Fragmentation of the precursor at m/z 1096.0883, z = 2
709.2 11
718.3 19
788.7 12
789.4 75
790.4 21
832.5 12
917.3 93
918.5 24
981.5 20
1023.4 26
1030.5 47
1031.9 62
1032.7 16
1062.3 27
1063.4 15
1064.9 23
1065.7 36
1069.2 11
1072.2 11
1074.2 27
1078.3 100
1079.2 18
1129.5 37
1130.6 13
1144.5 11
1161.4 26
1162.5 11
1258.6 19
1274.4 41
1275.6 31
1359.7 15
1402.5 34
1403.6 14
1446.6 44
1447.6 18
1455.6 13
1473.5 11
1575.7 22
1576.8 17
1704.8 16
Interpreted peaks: y7 (718.3), y8 (789.4), y9 (917.3), y10 (1030.5), y11 (1129.5), y12 (1258.6), y13 (1359.7), y14 (1446.6), y15 (1575.7), y16 (1704.8), y18++ (981.5), y19++ (1031.9), b7 (832.5), b9 (1062.3), b10 (1161.4), b11 (1274.4), b12 (1402.5), b13 (1473.5), b10-NH3 (1144.5), b13-H2O (1455.6), y8 isotope (790.4), y9 isotope (918.5), b9 isotope (1063.4), y11 isotope (1130.6), b10 isotope (1162.5), b12 isotope (1403.6), y14 isotope (1447.6), y15 isotope (1576.8)
Rank 1: KTEKEESTEVLKAQSAGTVR
Reliability: 99%
Other candidates: n/a
Mods: none
Theoretical neutral mass: 2190.1492 Da
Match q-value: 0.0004
Taxon: Homo sapiens
Order not shown by the fragments: E3-K4, Q14-R20

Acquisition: In terms of species, the sample is from Homo sapiens. Conditions of this sample: material: cultured cells; health: colorectal cancer; mixed cell lines: SW480 (non-metastatic) and SW620 (metastatic). The digestion used trypsin. Instrument | LTQ Orbitrap Velos. Fragment tolerance: 0.5 m/z.